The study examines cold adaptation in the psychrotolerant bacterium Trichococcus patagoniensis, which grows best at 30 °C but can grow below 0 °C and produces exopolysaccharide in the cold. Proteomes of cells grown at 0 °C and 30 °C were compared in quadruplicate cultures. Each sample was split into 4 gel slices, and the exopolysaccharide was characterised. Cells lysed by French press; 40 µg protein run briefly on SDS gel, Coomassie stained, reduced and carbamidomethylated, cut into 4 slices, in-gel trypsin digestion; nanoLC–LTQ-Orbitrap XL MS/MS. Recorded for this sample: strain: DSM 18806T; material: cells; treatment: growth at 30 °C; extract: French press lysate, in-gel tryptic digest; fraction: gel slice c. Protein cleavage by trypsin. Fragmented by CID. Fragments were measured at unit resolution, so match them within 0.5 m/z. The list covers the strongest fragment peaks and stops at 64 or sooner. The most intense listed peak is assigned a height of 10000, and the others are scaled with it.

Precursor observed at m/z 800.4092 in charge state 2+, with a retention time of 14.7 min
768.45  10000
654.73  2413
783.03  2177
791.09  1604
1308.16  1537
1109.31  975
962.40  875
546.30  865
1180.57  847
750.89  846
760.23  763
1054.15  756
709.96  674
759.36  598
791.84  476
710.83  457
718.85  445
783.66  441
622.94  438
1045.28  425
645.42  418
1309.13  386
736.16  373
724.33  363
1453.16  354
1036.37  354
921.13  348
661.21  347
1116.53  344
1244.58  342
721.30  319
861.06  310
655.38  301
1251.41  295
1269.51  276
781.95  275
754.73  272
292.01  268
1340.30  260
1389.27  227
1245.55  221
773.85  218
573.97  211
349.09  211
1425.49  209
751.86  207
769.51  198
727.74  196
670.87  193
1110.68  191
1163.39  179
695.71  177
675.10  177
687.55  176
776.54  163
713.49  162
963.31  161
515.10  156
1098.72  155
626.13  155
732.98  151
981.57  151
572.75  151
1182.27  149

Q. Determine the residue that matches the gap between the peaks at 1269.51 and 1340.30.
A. Measured gap 70.79 versus residue mass 71.04: a match to alanine (A).

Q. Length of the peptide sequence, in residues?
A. 15 residues long.

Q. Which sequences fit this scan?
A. YQGAAM(ox)TTVDKSALK [confident, 99%]

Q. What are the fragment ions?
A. 292.01 -> b2+; 349.09 -> b3+; 546.30 -> y5+; 654.73 -> y13++; 661.21 -> y6+; 721.30 -> b7-H2O+; 760.23 -> y7+; 791.09 -> precursor-H2O++; 921.13 -> b9-H2O+; 962.40 -> y9+; 963.31 -> y9+ isotope; 1036.37 -> b10-H2O+; 1054.15 -> b10+; 1109.31 -> y10+; 1180.57 -> y11+; 1269.51 -> b12+; 1340.30 -> b13+; 1425.49 -> a14+

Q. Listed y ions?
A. y5, y6, y7, y9, y10, y11 and y13.

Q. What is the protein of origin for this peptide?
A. Formate/nitrite transporter FocA (FNT family) (C8U37_101174, A0A2T5IR80), residues 5 to 19.

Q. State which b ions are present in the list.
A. b2, b3, b10, b12 and b13.

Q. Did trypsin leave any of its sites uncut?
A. Missed after K11; count 1.